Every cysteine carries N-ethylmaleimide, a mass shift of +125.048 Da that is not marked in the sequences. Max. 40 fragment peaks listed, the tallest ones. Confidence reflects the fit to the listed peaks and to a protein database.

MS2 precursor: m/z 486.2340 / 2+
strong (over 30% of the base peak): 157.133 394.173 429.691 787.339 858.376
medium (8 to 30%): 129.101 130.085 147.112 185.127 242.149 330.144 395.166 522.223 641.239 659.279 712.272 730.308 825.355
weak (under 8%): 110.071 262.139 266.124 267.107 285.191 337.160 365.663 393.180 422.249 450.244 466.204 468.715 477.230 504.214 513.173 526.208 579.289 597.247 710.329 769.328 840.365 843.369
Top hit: LAGAHEMDK
Estimated confidence: very strong, 99%
Molecular formula: C40H66N12O14S; Calculated monoisotopic mass: 970.4542 Da; Bonds covered: 8 of 8; Termini: one end was not made by the enzyme
Identified fragments: imm(H) 110.071; y1-H2O 129.101; y1-NH3 130.085; y1 147.112; a2 157.133; b2 185.127; b3 242.149; y2 262.139; int GAH 266.124; int HE 267.107; y5²⁺ 330.144; int AGAH 337.160; y6²⁺ 365.663; y3 393.180; y7²⁺ 394.173; int GAHE 395.166; a5 422.249; y8²⁺ 429.691; b5 450.244; parent-H2O²⁺ 477.230; y4-H2O 504.214; int HEMD 513.173; y4 522.223; b6 579.289; y5 659.279; b7 710.329; y7-H2O 769.328; y7 787.339; b8 825.355; y8-H2O 840.365; y8 858.376

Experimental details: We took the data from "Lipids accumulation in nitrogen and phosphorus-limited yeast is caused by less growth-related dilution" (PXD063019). Species in the dataset: Yarrowia lipolytica and Rhodotorula toruloides. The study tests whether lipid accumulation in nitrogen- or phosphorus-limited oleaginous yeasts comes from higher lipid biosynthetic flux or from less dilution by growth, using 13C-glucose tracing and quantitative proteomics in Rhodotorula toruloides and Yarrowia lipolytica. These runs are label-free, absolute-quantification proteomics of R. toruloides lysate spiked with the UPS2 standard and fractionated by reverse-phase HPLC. Conditions of this sample: strain: IFO0880; material: cells; method: label-free data-dependent acquisition, Orbitrap Fusion Lumos. Protein cleavage by trypsin. Fragmentation = HCD.